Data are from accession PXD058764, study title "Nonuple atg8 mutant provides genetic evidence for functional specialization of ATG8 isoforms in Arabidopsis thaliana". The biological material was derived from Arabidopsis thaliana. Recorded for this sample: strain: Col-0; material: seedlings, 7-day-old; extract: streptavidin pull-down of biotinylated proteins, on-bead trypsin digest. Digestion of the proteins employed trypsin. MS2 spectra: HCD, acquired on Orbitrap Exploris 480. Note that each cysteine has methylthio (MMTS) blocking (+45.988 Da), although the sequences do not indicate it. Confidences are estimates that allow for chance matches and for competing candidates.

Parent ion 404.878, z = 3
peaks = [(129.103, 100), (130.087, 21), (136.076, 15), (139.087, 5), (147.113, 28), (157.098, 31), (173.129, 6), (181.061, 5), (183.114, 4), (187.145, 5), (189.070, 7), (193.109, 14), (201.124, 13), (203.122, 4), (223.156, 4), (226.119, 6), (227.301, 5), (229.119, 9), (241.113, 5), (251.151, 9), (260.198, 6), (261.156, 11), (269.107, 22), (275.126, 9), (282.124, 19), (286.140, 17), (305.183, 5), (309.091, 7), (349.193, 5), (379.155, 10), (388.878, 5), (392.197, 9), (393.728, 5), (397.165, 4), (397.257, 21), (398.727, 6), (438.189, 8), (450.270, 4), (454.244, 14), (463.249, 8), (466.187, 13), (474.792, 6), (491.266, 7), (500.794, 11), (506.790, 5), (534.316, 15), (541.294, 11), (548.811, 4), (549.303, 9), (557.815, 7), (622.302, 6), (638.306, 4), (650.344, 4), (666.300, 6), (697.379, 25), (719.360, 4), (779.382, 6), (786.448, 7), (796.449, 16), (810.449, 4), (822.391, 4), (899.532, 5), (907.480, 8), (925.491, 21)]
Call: MGVEVYHHLK (0.99)
Matched intensity: 50%; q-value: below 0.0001; Measured neutral mass: 1211.612 Da
Peaks accounted for: y1-H2O at 129.103; y1 at 147.113; y5 at 697.379; y3 at 397.257; y1-NH3 at 130.087; y7 at 925.491; GVE internal at 286.140; y6 at 796.449; y4 at 534.316; Y immonium at 136.076; y7-H2O^2+ at 454.244; y9^2+ at 541.294; y7^2+ at 463.249; YHH internal at 438.189; y7-H2O at 907.480; b2 at 189.070; y6^2+ at 398.727; y2 at 260.198; y5^2+ at 349.193